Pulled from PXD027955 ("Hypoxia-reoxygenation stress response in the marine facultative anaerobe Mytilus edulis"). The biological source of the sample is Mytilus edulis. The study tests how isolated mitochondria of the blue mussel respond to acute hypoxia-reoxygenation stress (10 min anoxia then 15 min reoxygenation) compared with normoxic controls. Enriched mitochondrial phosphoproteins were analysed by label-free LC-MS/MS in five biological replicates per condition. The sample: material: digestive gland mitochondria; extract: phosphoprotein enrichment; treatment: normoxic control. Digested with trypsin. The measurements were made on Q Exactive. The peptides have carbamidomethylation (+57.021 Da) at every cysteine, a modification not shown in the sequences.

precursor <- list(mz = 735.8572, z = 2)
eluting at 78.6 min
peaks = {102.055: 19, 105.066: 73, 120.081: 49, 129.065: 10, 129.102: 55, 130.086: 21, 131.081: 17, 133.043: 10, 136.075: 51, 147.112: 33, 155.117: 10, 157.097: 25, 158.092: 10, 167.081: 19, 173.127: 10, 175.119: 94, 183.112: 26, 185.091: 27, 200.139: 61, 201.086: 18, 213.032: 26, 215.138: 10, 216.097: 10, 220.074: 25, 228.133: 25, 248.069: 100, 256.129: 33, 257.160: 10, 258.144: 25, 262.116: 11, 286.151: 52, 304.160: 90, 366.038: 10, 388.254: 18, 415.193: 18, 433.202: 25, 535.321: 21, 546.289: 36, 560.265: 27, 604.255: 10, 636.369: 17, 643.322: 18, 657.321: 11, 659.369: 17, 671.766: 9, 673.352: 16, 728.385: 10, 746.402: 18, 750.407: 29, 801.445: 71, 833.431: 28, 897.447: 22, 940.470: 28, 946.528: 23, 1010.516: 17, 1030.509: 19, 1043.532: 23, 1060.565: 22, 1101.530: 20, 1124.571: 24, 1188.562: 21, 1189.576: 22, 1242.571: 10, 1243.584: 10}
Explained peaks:
  120.081 imm(F)
  129.102 y_1-H2O
  130.086 y_1-NH3
  133.043 imm(C(cam))
  147.112 y_1
  220.074 a_2
  248.069 b_2
  257.160 y_2-H2O
  258.144 y_2-NH3
  388.254 y_3
  535.321 y_4
  636.369 y_5
  750.407 y_6
  897.447 y_7
  946.528 y_8-CH4SO
  1124.571 y_9
Interpretation: SCVNLM[Oxidation]NTFLQK, 0.99
Modified residues: oxidation on M6; Theoretical neutral mass: 1469.7007 Da; Matched intensity: 28%; Protein match: Translocation protein SEC62 (MEDL_47116, A0A8S3U0C8); Location: 185-196; Organism: Mytilus edulis; Neutral mass: 1469.700 Da; Order taken from the database: S1-C2, N4-L5, L10-Q11